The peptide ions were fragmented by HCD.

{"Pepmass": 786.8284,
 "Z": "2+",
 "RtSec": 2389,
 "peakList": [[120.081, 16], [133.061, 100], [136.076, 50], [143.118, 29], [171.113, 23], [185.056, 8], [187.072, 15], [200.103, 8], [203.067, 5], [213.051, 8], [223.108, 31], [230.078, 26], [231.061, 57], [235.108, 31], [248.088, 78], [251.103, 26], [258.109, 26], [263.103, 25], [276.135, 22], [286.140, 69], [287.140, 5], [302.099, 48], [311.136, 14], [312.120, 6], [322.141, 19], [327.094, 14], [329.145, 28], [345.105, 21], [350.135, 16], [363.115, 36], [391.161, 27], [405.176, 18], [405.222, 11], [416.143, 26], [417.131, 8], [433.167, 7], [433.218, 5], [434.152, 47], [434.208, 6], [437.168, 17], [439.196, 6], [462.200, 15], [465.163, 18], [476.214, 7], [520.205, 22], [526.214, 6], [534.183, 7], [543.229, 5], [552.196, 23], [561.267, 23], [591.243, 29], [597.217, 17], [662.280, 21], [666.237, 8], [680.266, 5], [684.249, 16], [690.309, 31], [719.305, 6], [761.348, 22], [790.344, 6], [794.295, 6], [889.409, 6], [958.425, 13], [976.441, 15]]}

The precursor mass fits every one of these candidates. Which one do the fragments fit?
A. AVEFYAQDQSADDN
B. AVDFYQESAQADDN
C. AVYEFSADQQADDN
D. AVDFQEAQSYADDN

D: AVDFQEAQSYADDN. Matched b and y ions stand at 5 for A, 6 for B, 5 for C and 13 for D.

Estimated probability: 0.99
Annotated peaks: 133.061 y1; 248.088 y2; 286.140 b3; 231.061 y2-NH3; 136.076 imm Y; 302.099 internal-ADD; 434.152 y4; 363.115 y3; 235.108 internal-YA; 690.309 b6; 223.108 internal-SY-CO; 143.118 a2; 329.145 internal-QEA; 391.161 internal-DFQ; 251.103 internal-SY; 258.109 internal-QE; 230.078 y2-H2O; 416.143 y4-H2O; 263.103 internal-DF; 171.113 b2; 561.267 b5; 520.205 internal-DFQE; 276.135 internal-FQ; 761.348 b7; 345.105 y3-H2O; 322.141 internal-SYA; 465.163 internal-YADD; 405.176 internal-FQE; 597.217 y5; 437.168 internal-SYAD; 684.249 y6; 120.081 imm F; 350.135 internal-YAD; 976.441 b9; 187.072 internal-AD; 311.136 internal-QEA-H2O; 958.425 b9-H2O; 417.131 y4-NH3; 200.103 internal-AQ; 666.237 y6-H2O; 476.214 internal-FQEA; 889.409 b8; 794.295 y7-H2O